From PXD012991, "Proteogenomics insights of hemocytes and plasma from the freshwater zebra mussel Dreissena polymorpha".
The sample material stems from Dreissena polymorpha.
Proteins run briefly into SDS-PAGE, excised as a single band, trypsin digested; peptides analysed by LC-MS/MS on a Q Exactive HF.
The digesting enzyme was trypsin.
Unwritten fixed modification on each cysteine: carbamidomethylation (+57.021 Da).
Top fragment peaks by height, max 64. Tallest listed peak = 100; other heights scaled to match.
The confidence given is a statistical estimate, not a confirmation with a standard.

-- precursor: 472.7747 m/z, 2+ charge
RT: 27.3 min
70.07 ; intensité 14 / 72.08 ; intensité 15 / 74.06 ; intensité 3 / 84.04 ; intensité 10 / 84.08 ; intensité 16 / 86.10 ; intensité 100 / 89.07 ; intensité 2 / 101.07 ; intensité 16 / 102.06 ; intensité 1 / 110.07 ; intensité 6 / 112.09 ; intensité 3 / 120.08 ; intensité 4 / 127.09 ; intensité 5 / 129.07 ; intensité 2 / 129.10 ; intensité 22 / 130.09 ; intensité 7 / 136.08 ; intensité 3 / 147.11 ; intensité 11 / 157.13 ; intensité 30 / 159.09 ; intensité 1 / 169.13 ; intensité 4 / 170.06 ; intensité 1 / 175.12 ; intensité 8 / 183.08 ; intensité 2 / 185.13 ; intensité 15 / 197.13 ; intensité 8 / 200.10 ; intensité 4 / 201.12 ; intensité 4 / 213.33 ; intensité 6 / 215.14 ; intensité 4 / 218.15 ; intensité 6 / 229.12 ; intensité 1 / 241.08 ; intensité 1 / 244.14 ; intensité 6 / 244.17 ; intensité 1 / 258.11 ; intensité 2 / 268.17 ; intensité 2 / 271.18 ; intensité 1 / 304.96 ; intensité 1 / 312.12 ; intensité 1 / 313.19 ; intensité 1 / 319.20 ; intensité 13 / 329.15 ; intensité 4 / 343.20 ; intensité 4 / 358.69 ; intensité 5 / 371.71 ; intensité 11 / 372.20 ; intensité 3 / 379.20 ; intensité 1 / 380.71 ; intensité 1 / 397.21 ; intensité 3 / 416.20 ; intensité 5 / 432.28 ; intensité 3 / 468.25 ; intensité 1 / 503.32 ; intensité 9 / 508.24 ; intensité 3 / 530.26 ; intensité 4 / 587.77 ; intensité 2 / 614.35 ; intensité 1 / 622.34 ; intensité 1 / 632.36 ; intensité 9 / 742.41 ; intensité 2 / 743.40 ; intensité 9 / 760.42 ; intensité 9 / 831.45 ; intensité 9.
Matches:
- LAQEALTAK (very strong, 99%)
Error: +1.1 ppm
Bonds covered: 8 of 8
Source protein: Inverted formin-2 (DPMN_113086, A0A9D4QQH9)
Neutral mass: 943.535 Da
Order not shown by the fragments: none
Ions assigned:
ion	m/z
immonium T	74.06
immonium E-H2O	84.04
immonium K-NH3	84.08
immonium L/I	86.10
immonium Q	101.07
immonium E	102.06
y1-H2O+	129.10
y1-NH3+	130.09
y1+	147.11
a2+	157.13
b2+	185.13
internal LT-H2O	197.13
internal AQ	200.10
y2-NH3+	201.12
internal LT	215.14
y2+	218.15
internal QE	258.11
b3+	313.19
y3+	319.20
internal AQE	329.15
y7-H2O++	371.71
y7-NH3++	372.20
y7++	380.71
y4+	432.28
y5+	503.32
y6-H2O+	614.35
y6+	632.36
y7-H2O+	742.41
y7-NH3+	743.40
y7+	760.42
y8+	831.45